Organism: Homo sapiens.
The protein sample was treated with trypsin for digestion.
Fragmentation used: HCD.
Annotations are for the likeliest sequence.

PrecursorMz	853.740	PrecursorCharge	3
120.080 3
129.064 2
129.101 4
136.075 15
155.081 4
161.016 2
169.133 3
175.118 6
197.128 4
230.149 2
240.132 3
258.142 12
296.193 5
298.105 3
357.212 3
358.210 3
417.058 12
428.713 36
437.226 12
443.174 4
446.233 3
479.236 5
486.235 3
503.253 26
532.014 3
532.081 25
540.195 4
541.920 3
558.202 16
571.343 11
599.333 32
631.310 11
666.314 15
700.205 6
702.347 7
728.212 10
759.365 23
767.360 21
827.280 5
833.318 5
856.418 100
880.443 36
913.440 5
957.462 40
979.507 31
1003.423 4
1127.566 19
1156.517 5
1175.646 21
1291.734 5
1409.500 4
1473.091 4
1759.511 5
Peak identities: y1 +R 175.118 | y4 +PSS 446.233 | y5 +G 503.253 | y6 +Q 631.310 | y7 +A 702.347 | y8 +G 759.365 | y9 +P 856.418 | y9^2 428.713 | y10 +T 957.462 | y10^2 479.236 | y12 +GI 1127.566 | b2 +KE 258.142 | b5 +ELV 599.333 | b10 1156.517 | b2-H2O 240.132 | a2 230.149 | a5 571.343 | int. GA 129.064 | int. PG 155.081 | int. VP-CO 169.133 | int. VP 197.128 | int. PSEE 443.174 | int. PSEED 558.202 | immonium F 120.080
Potential peptides:
1) KEELVPSEEDFQ(+0.98)GITPGAQGPSSR 55%
2) KEELVPSEEDFQGITPGAQGPSSR selected as M+1 45%
The 1 Da shift has two readings: isotope or deamidation.
From protein: E3 ubiquitin-protein ligase BRE1B (RNF40, O75150) | Organism: Homo sapiens | Precursor neutral mass: 2558.198 Da